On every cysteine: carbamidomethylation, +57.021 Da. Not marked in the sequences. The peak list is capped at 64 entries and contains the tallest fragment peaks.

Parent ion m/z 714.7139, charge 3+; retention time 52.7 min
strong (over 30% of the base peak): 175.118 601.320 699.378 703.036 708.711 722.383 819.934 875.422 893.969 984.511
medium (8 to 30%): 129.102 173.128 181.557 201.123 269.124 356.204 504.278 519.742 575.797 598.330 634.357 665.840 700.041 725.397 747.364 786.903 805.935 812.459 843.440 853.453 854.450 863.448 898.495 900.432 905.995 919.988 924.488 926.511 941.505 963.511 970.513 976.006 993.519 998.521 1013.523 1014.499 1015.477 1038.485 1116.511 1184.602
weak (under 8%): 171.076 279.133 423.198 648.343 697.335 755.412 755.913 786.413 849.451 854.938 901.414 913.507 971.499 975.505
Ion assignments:
173.128  int(SL-CO)
175.118  y1
201.123  int(SL)
356.204  b3
504.278  y4
601.320  y11++
634.357  b11++
665.840  y12++
699.378  b6
708.711  prec-H2O+++
722.383  y13++
747.364  y6
755.412  b14++
755.913  b14++ M+1
786.903  y14++
812.459  b7
819.934  b15++
843.440  y15++
854.450  b16-H2O++
854.938  b16-NH3++
863.448  b16++
875.422  y8
893.969  y16++
913.507  a8
919.988  b17++
924.488  b8-NH3
941.505  b8
963.511  y17-NH3++
975.505  b18-H2O++
976.006  b18-NH3++
984.511  b18++
998.521  b9
1013.523  y9-H2O
1014.499  y9-NH3
1184.602  y11-NH3
Best hit: QARTIEIEGLRGANESLER [high]
Mods: none
Molecular formula: C88H152N30O32
Calculated mass: 2141.1189 Da
Share of listed intensity explained: 67%
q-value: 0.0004
From protein: Alpha-internexin (INA, Q16352)
Protein positions: 320-338
Observed mass: 2141.120 Da
Termini: one end was not made by the enzyme

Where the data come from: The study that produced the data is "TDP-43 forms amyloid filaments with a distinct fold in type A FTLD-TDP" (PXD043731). The sample comes from Homo sapiens. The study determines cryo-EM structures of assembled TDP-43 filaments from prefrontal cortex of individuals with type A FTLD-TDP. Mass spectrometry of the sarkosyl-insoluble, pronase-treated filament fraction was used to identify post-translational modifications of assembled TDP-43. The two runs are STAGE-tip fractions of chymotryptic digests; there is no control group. For digestion, chymotrypsin was used. Instrument used: Orbitrap Eclipse. Fragmentation used: HCD.